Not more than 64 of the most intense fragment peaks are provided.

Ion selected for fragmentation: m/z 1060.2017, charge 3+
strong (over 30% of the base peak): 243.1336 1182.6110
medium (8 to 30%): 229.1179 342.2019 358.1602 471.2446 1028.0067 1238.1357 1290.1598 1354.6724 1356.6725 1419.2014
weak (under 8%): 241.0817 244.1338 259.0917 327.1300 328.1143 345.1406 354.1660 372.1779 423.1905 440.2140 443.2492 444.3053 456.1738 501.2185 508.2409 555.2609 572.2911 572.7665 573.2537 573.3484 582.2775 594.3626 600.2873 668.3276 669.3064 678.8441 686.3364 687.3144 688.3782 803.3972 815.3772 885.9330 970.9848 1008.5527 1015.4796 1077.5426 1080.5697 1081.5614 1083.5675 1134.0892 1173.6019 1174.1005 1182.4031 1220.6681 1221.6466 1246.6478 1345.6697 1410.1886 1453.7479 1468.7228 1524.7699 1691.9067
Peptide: LEVEESQPLVNAVWIDLVEPDDDERLR
Reliability: 0.99
Formula: C139H220N36O49
Explained intensity: 87%
Bond coverage: 18 of 26
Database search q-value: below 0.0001
Species: Escherichia coli
Precursor neutral mass: 3177.583 Da
Peak annotations:
229.1179 internal EV
241.0817 internal EE-H2O
243.1336 b2
259.0917 internal EE
327.1300 internal ESQ-H2O
328.1143 internal PDD
342.2019 b3
345.1406 internal ESQ
358.1602 internal EVE
443.2492 a4
444.3053 y3
471.2446 b4
508.2409 y8++
572.2911 a5
572.7665 y9++
573.3484 y4
582.2775 b5-H2O
594.3626 internal PLVNAV
600.2873 b5
669.3064 b6-H2O
678.8441 y11++
687.3144 b6
688.3782 y5
803.3972 y6
815.3772 b7
885.9330 y14++
970.9848 y16++
1015.4796 y8
1028.0067 y17++
1077.5426 y18++
1134.0892 y19++
1173.6019 y20-H2O++
1174.1005 y20-NH3++
1182.6110 y20++
1238.1357 y21-NH3++
1246.6478 y21++
1290.1598 y22++
1345.6697 y23-H2O++
1354.6724 y23++
1356.6725 y11
1410.1886 y24-H2O++
1419.2014 y24++
1468.7228 y25++

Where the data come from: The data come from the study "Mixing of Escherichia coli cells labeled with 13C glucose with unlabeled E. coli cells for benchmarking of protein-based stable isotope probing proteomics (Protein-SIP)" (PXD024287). Origin (species): Escherichia coli. Conditions of this sample: strain: K-12; material: cell pellet; medium: M9 minimal medium with glucose. Digestion was done with trypsin. Acquisition details: instrument Q Exactive Plus, fragmentation HCD.